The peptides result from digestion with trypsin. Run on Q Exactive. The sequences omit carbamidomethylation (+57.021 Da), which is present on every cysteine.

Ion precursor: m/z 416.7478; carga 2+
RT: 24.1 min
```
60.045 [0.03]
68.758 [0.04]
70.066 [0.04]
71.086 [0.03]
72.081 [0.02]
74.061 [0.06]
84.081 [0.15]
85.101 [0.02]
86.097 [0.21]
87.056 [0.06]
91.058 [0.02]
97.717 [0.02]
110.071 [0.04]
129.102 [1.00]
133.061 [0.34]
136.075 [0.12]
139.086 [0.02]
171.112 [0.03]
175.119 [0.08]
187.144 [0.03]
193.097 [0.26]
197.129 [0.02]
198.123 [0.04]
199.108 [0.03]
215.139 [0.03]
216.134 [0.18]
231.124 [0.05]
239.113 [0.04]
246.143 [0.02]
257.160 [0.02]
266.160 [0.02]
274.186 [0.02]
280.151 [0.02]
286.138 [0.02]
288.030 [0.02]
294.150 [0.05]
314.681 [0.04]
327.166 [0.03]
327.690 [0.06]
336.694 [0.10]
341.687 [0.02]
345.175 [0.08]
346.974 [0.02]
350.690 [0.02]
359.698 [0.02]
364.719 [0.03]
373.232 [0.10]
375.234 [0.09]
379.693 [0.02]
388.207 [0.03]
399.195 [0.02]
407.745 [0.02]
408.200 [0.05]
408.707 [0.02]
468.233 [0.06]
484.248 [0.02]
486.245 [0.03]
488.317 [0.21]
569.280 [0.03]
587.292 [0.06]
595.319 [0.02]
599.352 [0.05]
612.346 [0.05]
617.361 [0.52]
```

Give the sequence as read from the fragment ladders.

Neutral precursor mass: 831.481 Da, from m/z 416.7478 at charge 2+.

Take water plus a proton (19.018) as the start and read the y series from the C-terminus:
y1 175.119: +156.101 = R
y2 274.186: +99.067 = V
y3 375.234: +101.048 = T
y4 488.317: +113.083 = L/I
y5 617.361: +129.044 = E
Beyond the last y ion, up to the whole peptide (MH+): 215.13 = a gap (could be K + S, in either order)

b series read N-terminus first; origin at a proton (1.007):
b2 216.134: +215.127 = a gap (could be K + S, in either order)
b3 345.175: +129.041 = E

So far the sequence reads (215.127 Da)ELTVR, with masses in place of the unread parts. L is written for L/I.

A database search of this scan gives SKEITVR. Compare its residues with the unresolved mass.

SK weighs 215.127, for the gap of 215.127.
Total: 831.481 Da calculated, 831.481 Da from the precursor.

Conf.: 99%
Matched peaks: a1 60.045 | immonium V 72.081 | immonium T 74.061 | immonium K-NH3 84.081 | immonium L/I 86.097 | y1 175.119 | b2-H2O 198.123 | b2-NH3 199.108 | b2 216.134 | y2-NH3 257.160 | y2 274.186 | b3-H2O 327.166 | b3 345.175 | y6-NH3++ 364.719 | y6++ 373.232 | y3 375.234 | parent-H2O++ 407.745 | y4 488.317 | y5-H2O 599.352 | y5 617.361